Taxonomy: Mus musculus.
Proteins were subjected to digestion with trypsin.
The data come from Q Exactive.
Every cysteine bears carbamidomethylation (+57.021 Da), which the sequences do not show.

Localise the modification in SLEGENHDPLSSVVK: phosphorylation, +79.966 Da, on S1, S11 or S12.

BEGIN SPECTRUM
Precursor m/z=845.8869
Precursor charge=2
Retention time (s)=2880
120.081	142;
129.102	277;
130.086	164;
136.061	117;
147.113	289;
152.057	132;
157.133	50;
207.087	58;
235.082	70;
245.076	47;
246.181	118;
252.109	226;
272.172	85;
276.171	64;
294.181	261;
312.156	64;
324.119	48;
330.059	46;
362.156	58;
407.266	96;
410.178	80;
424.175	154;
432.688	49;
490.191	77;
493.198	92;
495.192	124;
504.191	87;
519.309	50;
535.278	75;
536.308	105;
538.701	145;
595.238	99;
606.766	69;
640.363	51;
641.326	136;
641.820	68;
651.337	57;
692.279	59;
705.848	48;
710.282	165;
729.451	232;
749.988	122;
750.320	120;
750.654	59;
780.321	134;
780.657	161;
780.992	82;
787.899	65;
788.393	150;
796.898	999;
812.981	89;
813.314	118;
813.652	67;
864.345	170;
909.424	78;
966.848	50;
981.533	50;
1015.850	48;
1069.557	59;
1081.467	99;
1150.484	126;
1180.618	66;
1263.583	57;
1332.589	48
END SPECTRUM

Putting the modification on S1 matches y5 at 519.309, y12++ at 641.326 and y7 at 729.451; putting it on S11 does not. A modification at S1 accounts for y5 at 519.309, y12++ at 641.326 and y7 at 729.451, whereas one at S12 does not. Assigned site S1: S[Phospho]LEGENHDPLSSVVK.

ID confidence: near certain, 99%
Peak assignments: [(129.102, "y1-H2O"), (130.086, "y1-NH3"), (147.113, "y1"), (246.181, "y2"), (312.156, "b3-H3PO4"), (519.309, "y5"), (641.326, "y12++"), (705.848, "y13++"), (729.451, "y7"), (796.898, "precursor-H3PO4++"), (864.345, "b8-H3PO4"), (981.533, "y9")]